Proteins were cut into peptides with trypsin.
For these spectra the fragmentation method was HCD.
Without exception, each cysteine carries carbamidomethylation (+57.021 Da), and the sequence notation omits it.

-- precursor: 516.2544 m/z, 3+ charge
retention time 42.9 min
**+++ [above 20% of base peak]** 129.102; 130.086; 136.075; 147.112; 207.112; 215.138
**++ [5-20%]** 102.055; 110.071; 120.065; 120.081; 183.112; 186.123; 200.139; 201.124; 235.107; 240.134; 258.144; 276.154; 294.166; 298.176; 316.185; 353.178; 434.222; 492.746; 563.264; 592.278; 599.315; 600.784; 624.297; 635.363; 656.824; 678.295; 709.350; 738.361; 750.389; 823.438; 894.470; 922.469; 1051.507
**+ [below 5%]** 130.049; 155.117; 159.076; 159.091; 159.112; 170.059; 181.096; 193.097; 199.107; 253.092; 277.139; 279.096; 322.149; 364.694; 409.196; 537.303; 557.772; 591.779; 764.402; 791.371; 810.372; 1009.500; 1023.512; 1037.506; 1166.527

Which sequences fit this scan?
- AYDHRILDQ[Deamidated]SAEK: 99%

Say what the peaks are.
imm(E) at 102.06, imm(H) at 110.07, y1-H2O at 129.10, y1-NH3 at 130.09, imm(Y) at 136.08, y1 at 147.11, internal SA at 159.08, a2 at 207.11, b2 at 235.11, internal DH at 253.09, y2-H2O at 258.14, y2 at 276.15, internal YD at 279.10, internal HR at 294.17, b5 2+ at 322.15, internal DHR at 409.20, y4 at 434.22, b8 2+ at 492.75, y5 at 563.26, b10-H2O 2+ at 591.78, b10-NH3 2+ at 592.28, y10 2+ at 599.32, b10 2+ at 600.78, y11 2+ at 656.82, y6 at 678.30, y12 2+ at 738.36, y7 at 791.37